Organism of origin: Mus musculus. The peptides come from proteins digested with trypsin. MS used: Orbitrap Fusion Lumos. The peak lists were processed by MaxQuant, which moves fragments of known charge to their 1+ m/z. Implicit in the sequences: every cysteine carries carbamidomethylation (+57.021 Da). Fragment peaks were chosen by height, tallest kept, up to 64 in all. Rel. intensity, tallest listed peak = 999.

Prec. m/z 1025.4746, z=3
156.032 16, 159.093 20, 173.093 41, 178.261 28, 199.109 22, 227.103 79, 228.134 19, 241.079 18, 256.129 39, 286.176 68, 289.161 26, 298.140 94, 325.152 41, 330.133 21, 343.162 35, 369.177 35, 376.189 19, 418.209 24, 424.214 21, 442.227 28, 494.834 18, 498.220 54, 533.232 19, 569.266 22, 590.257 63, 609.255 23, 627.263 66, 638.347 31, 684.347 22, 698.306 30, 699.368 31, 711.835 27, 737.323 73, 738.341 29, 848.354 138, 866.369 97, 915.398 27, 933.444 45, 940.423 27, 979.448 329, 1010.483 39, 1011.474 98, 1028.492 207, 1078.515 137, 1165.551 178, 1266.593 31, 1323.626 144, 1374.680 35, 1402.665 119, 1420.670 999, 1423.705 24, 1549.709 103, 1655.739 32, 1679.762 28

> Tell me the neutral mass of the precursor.
The value is 3073.402 Da, the product of (m/z − 1.00728) and 3.

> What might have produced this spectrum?
- TALLGNEEEAPEAAEEPGTSVLT[Formyl]FGDENR (confidence 90%)

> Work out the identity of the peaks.
289.161 [y2]; 418.209 [y3]; 533.232 [y4]; 590.257 [y5]; 737.323 [y6]; 866.369 [y7]; 979.448 [y8]; 1078.515 [y9]; 1165.551 [y10]; 1266.593 [y11]; 1323.626 [y12]; 1420.670 [y13]; 1549.709 [y14]; 173.093 [b2]; 286.176 [b3]; 699.368 [b7]; 1028.492 [b10]; 848.354 [y7-18]; 1402.665 [y13-18]; 940.423 [b9-17]; 1010.483 [b10-18]; 1011.474 [b10-17]; 199.109 [PE-28 internal]; 227.103 [PE internal]; 256.129 [PGT internal]; 298.140 [EAP internal]; 330.133 [EEA internal]; 343.162 [PGTS internal]; 369.177 [APEA internal]; 442.227 [PGTSV internal]; 498.220 [PEAAE internal]; 627.263 [PEAAEE internal]

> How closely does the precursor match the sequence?
Referenced to the computed m/z of 1025.4739, the error is +0.6 ppm.

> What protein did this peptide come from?
Scm polycomb group protein like 2 (Scml2, B1AVB5), residues 238 to 266.

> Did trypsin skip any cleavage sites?
No, none.

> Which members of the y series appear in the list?
y2, y3, y4, y5, y6, y7, y8, y9, y10, y11, y12, y13 and y14.